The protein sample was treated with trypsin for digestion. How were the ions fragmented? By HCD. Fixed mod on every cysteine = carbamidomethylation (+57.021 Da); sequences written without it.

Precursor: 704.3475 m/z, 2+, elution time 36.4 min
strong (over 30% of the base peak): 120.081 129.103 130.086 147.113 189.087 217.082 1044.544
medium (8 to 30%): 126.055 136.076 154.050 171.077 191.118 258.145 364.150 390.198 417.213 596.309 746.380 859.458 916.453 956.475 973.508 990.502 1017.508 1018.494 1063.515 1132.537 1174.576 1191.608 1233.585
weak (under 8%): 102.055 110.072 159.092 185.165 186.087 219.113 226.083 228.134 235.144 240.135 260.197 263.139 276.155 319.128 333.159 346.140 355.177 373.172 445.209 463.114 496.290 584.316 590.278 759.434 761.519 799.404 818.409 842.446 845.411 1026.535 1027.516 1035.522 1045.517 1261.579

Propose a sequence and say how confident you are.
SEFANLRAENEK [firm]

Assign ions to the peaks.
mz,ion
120.081,imm F
217.082,b2
189.087,a2
129.103,y1-18
147.113,y1
1044.544,y9
130.086,y1-17
973.508,y8
596.309,y10^2+
364.150,b3
1191.608,y10
258.145,y2-18
1233.585,a11
1132.537,b10
390.198,y3
859.458,y7
956.475,y8-17
191.118,internal FA-28
1018.494,b9
746.380,y6
990.502,a9
1174.576,y10-17
276.155,y2
1027.516,y9-17
346.140,b3-18
818.409,b7
102.055,imm E
219.113,internal FA
1261.579,b11
373.172,y3-17
1026.535,y9-18
228.134,internal NL
186.087,internal AN
590.278,y5